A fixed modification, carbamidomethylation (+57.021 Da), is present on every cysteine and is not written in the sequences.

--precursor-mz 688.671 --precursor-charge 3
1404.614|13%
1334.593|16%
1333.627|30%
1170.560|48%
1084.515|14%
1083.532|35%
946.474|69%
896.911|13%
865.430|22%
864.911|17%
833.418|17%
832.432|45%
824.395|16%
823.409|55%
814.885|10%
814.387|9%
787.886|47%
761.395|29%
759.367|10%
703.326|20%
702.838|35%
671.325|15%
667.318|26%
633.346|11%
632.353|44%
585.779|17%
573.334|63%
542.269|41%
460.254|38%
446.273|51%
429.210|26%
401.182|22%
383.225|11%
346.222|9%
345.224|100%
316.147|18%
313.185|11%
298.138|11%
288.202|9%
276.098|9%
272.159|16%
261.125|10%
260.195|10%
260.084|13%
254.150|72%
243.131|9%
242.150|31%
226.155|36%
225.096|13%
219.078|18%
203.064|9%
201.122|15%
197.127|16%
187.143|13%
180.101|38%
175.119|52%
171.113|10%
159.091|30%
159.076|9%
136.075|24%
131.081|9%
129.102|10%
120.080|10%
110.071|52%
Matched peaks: y1+ = 175.119, y2+ = 288.202, y4+ = 446.273, y5+ = 632.353, y6+ = 761.395, y7+ = 832.432, y8+ = 946.474, y9+ = 1083.532, y9++ = 542.269, y10+ = 1170.560, y10++ = 585.779, y11+ = 1333.627, y11++ = 667.318, y12++ = 702.838, y14++ = 787.886, y15++ = 823.409, b2+ = 159.076, b3+ = 272.159, y15-NH3++ = 814.885, b3-H2O+ = 254.150, b4-H2O+ = 401.182, a2+ = 131.081, internal-GL = 171.113, internal-M[Oxidation]A = 219.078, internal-SH = 225.096, internal-AGL = 242.150, internal-LM[Oxidation] = 261.125, internal-AGLA = 313.185, imm. H = 110.071, imm. Y = 136.075, imm. W = 159.091
Sequences that fit: {"GTLM[Oxidation]AGLAYSHNAEWGTIR": "toss-up, 50%", "GTLM[Oxidation]AGLAYSHNAEWGTLR": "toss-up, 50%"}
Mass alone cannot separate the I and L versions.
Measured neutral mass: 2062.991 Da

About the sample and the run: Proteins were digested with trypsin. Peptides were fragmented with HCD and the spectra were recorded on Q Exactive.